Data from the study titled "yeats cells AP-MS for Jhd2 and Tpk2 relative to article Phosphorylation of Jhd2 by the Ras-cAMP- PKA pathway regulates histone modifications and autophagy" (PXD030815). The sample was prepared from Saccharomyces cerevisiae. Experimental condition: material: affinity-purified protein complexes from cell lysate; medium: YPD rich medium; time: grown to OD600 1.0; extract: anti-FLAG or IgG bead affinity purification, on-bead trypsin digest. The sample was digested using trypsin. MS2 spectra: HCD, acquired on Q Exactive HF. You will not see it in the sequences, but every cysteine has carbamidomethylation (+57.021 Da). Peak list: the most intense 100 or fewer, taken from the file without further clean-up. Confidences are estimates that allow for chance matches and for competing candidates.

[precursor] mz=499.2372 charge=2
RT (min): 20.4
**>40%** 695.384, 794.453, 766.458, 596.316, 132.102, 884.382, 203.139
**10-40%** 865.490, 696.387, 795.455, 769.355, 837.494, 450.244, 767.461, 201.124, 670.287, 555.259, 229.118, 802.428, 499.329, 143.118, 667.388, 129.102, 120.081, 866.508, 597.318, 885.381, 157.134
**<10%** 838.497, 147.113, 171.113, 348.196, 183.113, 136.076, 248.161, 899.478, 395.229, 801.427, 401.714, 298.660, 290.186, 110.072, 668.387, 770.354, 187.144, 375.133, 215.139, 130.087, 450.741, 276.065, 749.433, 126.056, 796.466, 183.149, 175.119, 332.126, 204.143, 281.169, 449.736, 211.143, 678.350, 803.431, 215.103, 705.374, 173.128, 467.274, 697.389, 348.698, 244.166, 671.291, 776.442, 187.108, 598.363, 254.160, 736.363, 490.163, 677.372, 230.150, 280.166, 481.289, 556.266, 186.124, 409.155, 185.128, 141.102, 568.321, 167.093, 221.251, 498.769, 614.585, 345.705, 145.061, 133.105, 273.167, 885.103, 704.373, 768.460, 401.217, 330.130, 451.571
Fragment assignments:
| m/z | ion |
|---|---|
| 120.081 | imm. F |
| 129.102 | y1-H2O+ |
| 130.087 | y1-NH3+ |
| 147.113 | y1+ |
| 201.124 | a2+ |
| 229.118 | b2+ |
| 230.150 | y2-H2O+ |
| 248.161 | y2+ |
| 395.229 | y3+ |
| 555.259 | y4+ |
| 556.266 | y4+ M+1 |
| 670.287 | y5+ |
| 671.291 | y5+ M+1 |
| 769.355 | y6+ |
| 770.354 | y6+ M+1 |
| 884.382 | y7+ |
| 885.381 | y7+ M+1 |
Suggested sequence: IDVDCFTK (almost certain, 99%)
Precursor mass error: +1.2 ppm; Explained intensity: 20%; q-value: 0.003; Protein match: Eukaryotic translation initiation factor 3 subunit I (TIF34, P40217); Residues: 58-65; Termini: one end was not made by the enzyme; Order not shown by the fragments: none